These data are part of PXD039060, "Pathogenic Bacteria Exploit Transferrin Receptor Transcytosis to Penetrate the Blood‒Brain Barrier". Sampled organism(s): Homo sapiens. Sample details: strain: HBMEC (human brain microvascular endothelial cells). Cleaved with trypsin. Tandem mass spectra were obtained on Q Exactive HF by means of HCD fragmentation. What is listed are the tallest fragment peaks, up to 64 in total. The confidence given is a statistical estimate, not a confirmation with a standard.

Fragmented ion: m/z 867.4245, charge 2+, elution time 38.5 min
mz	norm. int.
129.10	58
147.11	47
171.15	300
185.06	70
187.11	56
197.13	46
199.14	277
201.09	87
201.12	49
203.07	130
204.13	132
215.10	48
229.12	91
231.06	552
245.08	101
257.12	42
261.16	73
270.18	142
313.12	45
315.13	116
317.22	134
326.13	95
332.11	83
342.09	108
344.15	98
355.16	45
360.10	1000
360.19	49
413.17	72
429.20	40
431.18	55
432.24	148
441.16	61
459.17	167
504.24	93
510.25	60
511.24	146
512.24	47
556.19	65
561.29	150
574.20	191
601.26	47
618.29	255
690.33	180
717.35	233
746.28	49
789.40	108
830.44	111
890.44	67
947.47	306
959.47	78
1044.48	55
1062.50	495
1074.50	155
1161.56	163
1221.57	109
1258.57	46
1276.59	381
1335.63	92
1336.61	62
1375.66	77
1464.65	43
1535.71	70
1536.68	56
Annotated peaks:
- 129.10: y1-H2O
- 147.11: y1
- 171.15: a2
- 199.14: b2
- 261.16: y2
- 270.18: b3
- 315.13: internal AEN
- 504.24: y4
- 601.26: y5-NH3
- 618.29: y5
- 717.35: y6
- 830.44: y7
- 959.47: y8
- 1074.50: y9
- 1221.57: y10
- 1335.63: y11
- 1464.65: y12
- 1535.71: y13
Hits: {"VVAENFDEIVNNENK": 0.99}
Molecular formula: C74H116N20O28; Theoretical neutral mass: 1732.8268 Da; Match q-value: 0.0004; From protein: Protein disulfide-isomerase A3 (PDIA3, P30101); Taxon: Homo sapiens; Specificity: one end was not made by the enzyme